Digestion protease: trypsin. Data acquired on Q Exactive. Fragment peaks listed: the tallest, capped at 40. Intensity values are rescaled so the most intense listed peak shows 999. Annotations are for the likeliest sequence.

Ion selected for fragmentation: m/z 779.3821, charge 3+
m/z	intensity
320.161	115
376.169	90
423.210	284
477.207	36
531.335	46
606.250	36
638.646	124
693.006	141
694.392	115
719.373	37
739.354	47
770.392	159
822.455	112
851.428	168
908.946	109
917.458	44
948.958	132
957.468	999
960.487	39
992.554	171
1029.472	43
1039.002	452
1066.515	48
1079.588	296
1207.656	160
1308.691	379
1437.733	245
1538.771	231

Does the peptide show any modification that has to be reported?
No modifications to list.

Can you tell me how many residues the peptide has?
Residues: 19.

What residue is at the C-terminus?
Arginine, R.

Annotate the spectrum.
957.468 -> y16²⁺, 1039.002 -> y17²⁺, 1308.691 -> y11, 1079.588 -> y9, 423.210 -> b3, 1437.733 -> y12, 1538.771 -> y13, 992.554 -> y8, 851.428 -> y14²⁺, 1207.656 -> y10, 693.006 -> y17³⁺, 948.958 -> y16-NH3²⁺, 638.646 -> y16³⁺, 694.392 -> y5, 822.455 -> y6, 908.946 -> y15²⁺, 531.335 -> y4, 719.373 -> y12²⁺

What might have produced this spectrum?
MKYPDYTETQSGLQYKDLR, probability 99%